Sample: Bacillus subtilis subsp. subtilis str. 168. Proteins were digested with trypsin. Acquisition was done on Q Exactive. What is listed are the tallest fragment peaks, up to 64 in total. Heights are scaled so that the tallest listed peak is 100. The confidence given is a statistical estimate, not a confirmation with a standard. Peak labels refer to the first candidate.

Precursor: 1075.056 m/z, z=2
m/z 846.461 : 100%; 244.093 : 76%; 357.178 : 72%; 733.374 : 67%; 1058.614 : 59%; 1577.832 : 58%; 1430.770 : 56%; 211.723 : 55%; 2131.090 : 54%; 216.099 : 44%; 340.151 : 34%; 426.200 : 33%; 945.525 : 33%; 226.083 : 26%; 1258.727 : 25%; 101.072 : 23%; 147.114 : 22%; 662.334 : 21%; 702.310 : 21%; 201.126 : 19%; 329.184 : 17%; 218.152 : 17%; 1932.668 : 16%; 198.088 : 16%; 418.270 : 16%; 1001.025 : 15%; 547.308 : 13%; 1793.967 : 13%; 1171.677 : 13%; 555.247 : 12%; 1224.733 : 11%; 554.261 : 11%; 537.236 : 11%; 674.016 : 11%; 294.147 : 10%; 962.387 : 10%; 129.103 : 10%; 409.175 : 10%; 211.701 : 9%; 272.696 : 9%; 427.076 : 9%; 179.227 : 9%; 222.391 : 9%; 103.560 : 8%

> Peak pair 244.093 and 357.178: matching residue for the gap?
A difference of 113.085 is observed; it matches leucine or isoleucine (L/I), residue mass 113.084.

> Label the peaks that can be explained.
{"y8": 846.461, "b2": 244.093, "b3": 357.178, "y7": 733.374, "y10": 1058.614, "y15": 1577.832, "y14": 1430.770, "a2": 216.099, "b3-NH3": 340.151, "b4-H2O": 426.200, "y9": 945.525, "b2-H2O": 226.083, "y12": 1258.727, "a1": 101.072, "y1": 147.114, "y6": 662.334, "b6-NH3": 702.310, "y2-NH3": 201.126, "a3": 329.184, "y2": 218.152, "y4": 418.270, "y5": 547.308, "y11": 1171.677, "b5-NH3": 555.247, "b5-H2O": 554.261, "y1-H2O": 129.103}

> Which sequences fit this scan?
QDLSQFGDSLLVIADESLAK, high

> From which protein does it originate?
Protein YloV (yloV, O34751), residues 264 to 283.